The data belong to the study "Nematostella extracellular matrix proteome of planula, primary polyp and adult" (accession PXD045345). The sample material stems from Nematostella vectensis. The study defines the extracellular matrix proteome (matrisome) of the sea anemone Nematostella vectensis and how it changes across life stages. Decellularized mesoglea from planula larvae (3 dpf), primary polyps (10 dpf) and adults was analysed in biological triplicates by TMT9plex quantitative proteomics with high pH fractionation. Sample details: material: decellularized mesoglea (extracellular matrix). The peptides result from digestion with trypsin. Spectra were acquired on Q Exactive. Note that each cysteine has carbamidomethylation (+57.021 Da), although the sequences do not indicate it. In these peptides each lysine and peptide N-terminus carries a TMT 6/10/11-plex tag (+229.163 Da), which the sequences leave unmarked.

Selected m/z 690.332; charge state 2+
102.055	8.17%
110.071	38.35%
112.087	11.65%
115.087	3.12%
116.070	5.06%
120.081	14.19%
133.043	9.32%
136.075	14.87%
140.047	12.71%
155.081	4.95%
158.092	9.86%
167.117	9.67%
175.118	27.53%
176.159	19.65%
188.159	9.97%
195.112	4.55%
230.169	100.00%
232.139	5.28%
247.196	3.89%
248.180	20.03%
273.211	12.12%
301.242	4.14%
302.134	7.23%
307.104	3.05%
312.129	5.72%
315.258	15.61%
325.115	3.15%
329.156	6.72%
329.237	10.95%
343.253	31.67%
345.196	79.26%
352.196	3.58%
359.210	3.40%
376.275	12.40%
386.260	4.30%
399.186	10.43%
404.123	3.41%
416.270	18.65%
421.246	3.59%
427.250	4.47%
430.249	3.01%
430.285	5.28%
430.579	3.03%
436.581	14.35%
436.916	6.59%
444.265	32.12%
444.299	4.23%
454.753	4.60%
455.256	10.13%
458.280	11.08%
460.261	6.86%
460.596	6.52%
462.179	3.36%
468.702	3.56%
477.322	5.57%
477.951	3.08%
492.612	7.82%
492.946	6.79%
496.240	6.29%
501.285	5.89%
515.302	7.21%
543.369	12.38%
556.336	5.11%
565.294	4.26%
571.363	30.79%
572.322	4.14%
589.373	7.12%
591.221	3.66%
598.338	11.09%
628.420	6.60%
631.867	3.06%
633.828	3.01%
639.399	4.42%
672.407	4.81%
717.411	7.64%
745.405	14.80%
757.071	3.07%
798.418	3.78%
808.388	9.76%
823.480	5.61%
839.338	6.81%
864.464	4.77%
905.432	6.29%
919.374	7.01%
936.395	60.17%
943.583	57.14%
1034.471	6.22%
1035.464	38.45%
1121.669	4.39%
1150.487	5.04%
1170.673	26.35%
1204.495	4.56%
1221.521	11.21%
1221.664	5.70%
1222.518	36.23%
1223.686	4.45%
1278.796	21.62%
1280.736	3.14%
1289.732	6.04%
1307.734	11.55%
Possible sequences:
1) DVPGFCENGR, near certain
Formula: C55[13C]4H91N16[15N]O19S
Theoretical neutral mass: 1378.6502 Da
Explained intensity: 41%
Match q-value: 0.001
Neutral mass: 1378.649 Da
Residues the ladder does not order: none
Ions assigned: y_1 (175.118) | y_2 (232.139) | y_7 (839.338) | y_8 (936.395) | y_8++ (468.702) | y_9 (1035.464) | b_1 (345.196) | b_2 (444.265) | b_4 (598.338) | b_5 (745.405) | b_6 (905.432) | b_7 (1034.471) | y_1-NH3 (158.092) | y_3-NH3 (329.156) | y_8-NH3 (919.374) | a_2 (416.270) | a_5 (717.411) | int CEN (404.123) | int PGFC (462.179) | int PGFCE (591.221) | Imm-E (102.055) | Imm-R-NH3 (112.087) | Imm-F (120.081) | Imm-C(cam) (133.043) | whole tag (230.169)